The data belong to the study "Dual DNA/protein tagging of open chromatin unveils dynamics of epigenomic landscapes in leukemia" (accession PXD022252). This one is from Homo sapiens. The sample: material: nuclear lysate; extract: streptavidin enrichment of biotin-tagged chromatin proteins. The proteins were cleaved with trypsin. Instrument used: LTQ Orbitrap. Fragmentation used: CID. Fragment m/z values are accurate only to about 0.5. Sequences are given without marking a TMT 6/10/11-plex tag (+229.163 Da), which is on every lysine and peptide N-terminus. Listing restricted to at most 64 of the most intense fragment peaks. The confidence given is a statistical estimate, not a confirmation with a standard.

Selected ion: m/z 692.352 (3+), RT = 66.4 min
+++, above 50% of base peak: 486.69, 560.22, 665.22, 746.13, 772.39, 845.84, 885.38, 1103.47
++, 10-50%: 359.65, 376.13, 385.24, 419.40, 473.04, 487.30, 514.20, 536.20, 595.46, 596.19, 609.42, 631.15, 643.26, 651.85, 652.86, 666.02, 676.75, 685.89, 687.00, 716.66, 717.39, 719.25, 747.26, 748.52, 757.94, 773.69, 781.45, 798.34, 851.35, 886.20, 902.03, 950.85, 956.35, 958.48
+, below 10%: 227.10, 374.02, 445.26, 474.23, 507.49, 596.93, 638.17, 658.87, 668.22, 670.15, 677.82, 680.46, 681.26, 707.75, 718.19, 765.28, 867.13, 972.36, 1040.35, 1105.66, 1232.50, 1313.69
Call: FMTHPEFAIEEELPR [very high]
Modifications: only the fixed ones | Elemental formula: C92[13C]4H144N21[15N]O27S | Matched intensity: 57% | Cleavages seen: 11 of 14 | Species: Homo sapiens | Precursor neutral mass: 2074.034 Da | Stretches of unproven order: F1-T3, L13-P14
Identified fragments: 665.22: y11^2 | 746.13: b4 | 772.39: y6 | 845.84: b12^2 | 1103.47: y9 | 885.38: y7 | 560.22: b7^2 | 486.69: b6^2 | 596.19: b8^2 | 514.20: y4 | 609.42: b3 | 747.26: b4 13C | 385.24: y3 | 956.35: y8 | 781.45: b11^2 | 643.26: y5 | 886.20: y7 13C | 716.66: b10^2 | 950.85: b14^2 | 707.75: b10-H2O^2 | 972.36: b6 | 1232.50: y10